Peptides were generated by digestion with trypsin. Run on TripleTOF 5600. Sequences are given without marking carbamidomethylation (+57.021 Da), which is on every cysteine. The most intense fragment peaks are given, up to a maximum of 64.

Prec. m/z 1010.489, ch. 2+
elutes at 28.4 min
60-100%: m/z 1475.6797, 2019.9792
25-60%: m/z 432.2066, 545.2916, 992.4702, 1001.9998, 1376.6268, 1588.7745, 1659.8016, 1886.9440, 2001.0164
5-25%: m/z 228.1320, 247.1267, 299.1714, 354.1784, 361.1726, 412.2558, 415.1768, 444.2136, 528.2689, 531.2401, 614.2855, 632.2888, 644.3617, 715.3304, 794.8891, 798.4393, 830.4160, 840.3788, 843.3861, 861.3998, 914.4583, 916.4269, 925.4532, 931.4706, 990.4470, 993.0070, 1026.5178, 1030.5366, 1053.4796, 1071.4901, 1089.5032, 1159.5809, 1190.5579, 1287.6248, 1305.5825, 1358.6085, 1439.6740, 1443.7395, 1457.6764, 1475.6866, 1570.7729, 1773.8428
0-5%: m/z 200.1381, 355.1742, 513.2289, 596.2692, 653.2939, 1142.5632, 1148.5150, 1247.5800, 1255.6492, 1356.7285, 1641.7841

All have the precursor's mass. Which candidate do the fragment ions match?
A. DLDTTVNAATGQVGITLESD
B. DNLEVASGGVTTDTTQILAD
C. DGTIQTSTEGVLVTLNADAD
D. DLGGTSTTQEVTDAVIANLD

D, that is, DLGGTSTTQEVTDAVIANLD.

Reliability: 0.99
Marked peaks:
y2	247.1267
y3	361.1726
y4	432.2066
y5	545.2916
y6	644.3617
y8	830.4160
y9	931.4706
y10	1030.5366
y11	1159.5809
y12	1287.6248
b5	444.2136
b6	531.2401
b7	632.2888
b9	861.3998
b10	990.4470
b11	1089.5032
b12	1190.5579
b13	1305.5825
b14	1376.6268
b15	1475.6866
b16	1588.7745
b17	1659.8016
b18	1773.8428
b19	1886.9440
y4-NH3	415.1768
y5-NH3	528.2689
y9-NH3	914.4583
y11-NH3	1142.5632
b6-H2O	513.2289
b7-H2O	614.2855
b8-H2O	715.3304
b9-H2O	843.3861
b11-H2O	1071.4901
b14-H2O	1358.6085
b15-H2O	1457.6764
b16-H2O	1570.7729
b17-H2O	1641.7841
precursor	2019.9792
internal NL-CO	200.1381
internal NL	228.1320
internal IAN	299.1714
internal IANL	412.2558